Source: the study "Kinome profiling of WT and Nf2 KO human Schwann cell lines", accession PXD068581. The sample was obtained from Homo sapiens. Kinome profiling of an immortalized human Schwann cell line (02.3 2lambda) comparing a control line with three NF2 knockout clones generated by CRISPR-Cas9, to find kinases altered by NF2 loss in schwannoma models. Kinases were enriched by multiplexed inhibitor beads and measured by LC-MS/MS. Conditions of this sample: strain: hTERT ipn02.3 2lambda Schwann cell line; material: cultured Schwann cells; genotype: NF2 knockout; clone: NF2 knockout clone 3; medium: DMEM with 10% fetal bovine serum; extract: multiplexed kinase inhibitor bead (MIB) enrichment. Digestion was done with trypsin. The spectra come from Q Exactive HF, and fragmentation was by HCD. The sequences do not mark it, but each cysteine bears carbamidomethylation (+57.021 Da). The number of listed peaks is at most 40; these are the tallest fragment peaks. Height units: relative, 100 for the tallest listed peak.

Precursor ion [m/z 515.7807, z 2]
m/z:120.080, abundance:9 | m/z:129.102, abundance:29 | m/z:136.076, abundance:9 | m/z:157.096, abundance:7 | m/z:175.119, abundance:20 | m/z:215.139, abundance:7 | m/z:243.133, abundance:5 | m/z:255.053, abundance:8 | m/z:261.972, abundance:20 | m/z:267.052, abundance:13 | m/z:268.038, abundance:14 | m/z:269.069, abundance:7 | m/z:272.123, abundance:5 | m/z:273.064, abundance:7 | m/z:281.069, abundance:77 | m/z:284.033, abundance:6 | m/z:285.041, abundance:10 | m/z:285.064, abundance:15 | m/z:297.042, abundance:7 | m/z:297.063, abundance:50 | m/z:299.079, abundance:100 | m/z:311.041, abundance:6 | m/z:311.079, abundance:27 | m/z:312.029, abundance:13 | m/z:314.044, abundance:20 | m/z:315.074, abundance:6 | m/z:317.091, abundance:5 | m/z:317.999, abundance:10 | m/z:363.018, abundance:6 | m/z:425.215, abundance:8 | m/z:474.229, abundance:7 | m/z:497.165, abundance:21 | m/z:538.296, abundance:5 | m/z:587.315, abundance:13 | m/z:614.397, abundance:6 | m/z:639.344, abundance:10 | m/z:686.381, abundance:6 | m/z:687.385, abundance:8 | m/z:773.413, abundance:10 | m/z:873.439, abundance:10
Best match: GSLSVLSPDR
Probability: 90%
Mods: none; Monoisotopic mass: 1029.5455 Da; Precursor error: +1.3 ppm; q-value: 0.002; From protein: Stalled ribosome sensor GCN1 (GCN1, Q92616); Location: 728-737; Species: Homo sapiens; Observed mass: 1029.547 Da; Peptide ends: one end was not made by the enzyme
Assignments: y1 (175.119), y4 (474.229), y5 (587.315), y6 (686.381), y7 (773.413)